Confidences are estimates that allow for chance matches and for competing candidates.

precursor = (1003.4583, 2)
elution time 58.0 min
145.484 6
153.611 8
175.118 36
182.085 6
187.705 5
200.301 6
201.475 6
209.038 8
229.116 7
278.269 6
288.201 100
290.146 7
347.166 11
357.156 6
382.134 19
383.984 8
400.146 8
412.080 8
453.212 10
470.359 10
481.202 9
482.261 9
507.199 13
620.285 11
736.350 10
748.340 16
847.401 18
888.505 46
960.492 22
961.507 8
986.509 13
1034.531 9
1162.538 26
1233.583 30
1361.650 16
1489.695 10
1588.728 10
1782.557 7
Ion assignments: 175.12: y1 +R, 290.15: y2 +D, 347.17: y3 +G, 507.20: y4 +C(cam), 620.29: y5 +L, 748.34: y6 +Q, 847.40: y7 +V, 960.49: y8 +I, 1162.54: y10 +SD, 1233.58: y11 +A, 1361.65: y12 +Q, 1489.70: y13 +Q, 736.35: y13-H2O 2+, 400.15: b5-H2O, 229.12: internal DI
Possible identities:
  EGSGSVQQASDIVQLC(cam)GDR | 0.99
Calculated mass: 2004.9171 Da

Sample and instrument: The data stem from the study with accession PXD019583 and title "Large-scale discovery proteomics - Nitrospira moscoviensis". Biological source: Nitrospira moscoviensis. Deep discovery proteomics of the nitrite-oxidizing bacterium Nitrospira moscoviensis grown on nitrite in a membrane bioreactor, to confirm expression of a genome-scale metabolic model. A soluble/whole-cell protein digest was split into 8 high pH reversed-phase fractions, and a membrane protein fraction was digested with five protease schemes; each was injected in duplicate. Sample conditions: run type: fraction series; strain: M-1; genome: NZ_CP011801.1; material: cells; medium: NOB mineral salts medium with nitrite; setting: membrane bioreactor, steady state; extract: soluble protein fraction, high pH reversed-phase fractionated; fraction: high pH fraction 3. The protein sample was treated with trypsin for digestion. The instrument used was Q Exactive.